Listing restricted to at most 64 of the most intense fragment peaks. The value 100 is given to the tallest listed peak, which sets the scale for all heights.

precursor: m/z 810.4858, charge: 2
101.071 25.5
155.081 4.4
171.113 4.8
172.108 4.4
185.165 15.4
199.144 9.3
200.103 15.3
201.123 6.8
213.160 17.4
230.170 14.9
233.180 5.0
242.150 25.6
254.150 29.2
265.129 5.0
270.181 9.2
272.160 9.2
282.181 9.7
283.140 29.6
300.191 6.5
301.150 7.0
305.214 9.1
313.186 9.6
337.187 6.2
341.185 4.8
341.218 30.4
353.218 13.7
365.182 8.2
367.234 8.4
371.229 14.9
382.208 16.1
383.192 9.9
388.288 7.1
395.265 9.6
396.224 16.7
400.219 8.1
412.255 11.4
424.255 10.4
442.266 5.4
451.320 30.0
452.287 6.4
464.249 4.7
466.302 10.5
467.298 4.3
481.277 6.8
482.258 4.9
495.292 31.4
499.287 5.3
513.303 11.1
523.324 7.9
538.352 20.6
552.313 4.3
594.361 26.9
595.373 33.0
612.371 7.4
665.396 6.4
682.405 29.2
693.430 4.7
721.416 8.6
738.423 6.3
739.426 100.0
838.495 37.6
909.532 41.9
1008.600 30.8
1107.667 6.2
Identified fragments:
451.32 → y1+ +K(+304.21)
538.35 → y2+ +S
595.37 → y3+ +G
682.41 → y4+ +S
739.43 → y5+ +G
838.50 → y6+ +V
909.53 → y7+ +A
1008.60 → y8+ +V
1107.67 → y9+ +V
213.16 → b2+ +VL
341.22 → b3+ +Q
412.26 → b4+ +A
513.30 → b5+ +T
612.37 → b6+ +V
721.42 → y5-H2O+
495.29 → b5-H2O+
594.36 → b6-H2O+
693.43 → b7-H2O+
185.17 → a2+
171.11 → int. VA
172.11 → int. QA-CO
199.14 → int. VV
200.10 → int. QA
201.12 → int. TV
242.15 → int. LQ
254.15 → int. ATV-H2O
270.18 → int. VVA
272.16 → int. ATV
282.18 → int. TVV-H2O
283.14 → int. QAT-H2O
300.19 → int. TVV
301.15 → int. QAT
313.19 → int. LQA
371.23 → int. ATVV
400.22 → int. QATV
101.07 → imm(Q)
305.21 → tag ion
Possible peptides:
1. VLQATVVAVGSGSK(+304.21) - very high, 99%
Modifications: a TMTpro tag on K14; Molecular formula: C65[13C]7H127N17[15N]2O22; Monoisotopic mass: 1618.9579 Da; Backbone bonds with an ion: 12 of 13; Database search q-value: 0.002; Protein's organism: Homo sapiens; Measured neutral mass: 1618.957 Da

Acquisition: Material from Homo sapiens was analysed. Sample details: strain: PC3; fraction: 12. Proteins were digested with trypsin. Instrument: Q Exactive; fragmentation: HCD.